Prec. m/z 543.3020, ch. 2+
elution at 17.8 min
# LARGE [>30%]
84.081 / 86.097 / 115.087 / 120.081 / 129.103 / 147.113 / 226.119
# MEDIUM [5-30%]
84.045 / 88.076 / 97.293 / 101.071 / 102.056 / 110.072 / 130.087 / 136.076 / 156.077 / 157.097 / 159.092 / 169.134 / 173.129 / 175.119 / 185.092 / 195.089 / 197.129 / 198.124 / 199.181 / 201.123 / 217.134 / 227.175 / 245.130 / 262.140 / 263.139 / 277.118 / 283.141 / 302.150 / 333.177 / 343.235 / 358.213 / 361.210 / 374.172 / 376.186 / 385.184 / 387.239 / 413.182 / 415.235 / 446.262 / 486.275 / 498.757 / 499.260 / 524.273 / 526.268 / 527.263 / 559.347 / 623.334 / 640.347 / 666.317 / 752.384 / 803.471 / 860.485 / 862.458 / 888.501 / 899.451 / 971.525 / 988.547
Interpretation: PQGPFLIADK
Conf.: 0.99
Next best: n/a
Molecular formula: C51H80N12O14 | Share of listed intensity explained: 60% | Cleavages seen: 8 of 9 | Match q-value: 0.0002 | Protein match: Matrix metalloproteinase-9 (MMP9, P14780) | Position in protein: 550-559 | Taxon: Homo sapiens | Measured neutral mass: 1084.589 Da | Stretches of unproven order: P4-F5
Peak identities:
imm(Q-NH3)	84.05
imm(K-NH3)	84.08
imm(L/I)	86.10
imm(Q)	101.07
imm(F)	120.08
y(1)-H2O	129.10
y(1)-NH3	130.09
y(1)	147.11
a(2)	198.12
int(LI-CO)	199.18
int(PF-CO)	217.13
b(2)	226.12
int(LI)	227.18
int(PF)	245.13
y(2)	262.14
b(3)	283.14
int(GPF)	302.15
y(3)	333.18
int(PFL)	358.21
int(GPFL)	415.24
y(4)	446.26
b(5)	527.26
y(5)	559.35
b(6)	640.35
y(7)	803.47
y(8)	860.49
y(9)-NH3	971.53
y(9)	988.55

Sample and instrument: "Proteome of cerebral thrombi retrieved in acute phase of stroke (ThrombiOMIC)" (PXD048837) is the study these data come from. Species of origin: Homo sapiens. Sample details: material: cerebral thrombus; clinical group: acute ischemic stroke with large vessel occlusion; treatment: mechanical thrombectomy; extract: gel portion 130-40 kDa, in-gel tryptic digest. The digest was prepared with trypsin. Fragmentation: HCD; instrument: Q Exactive.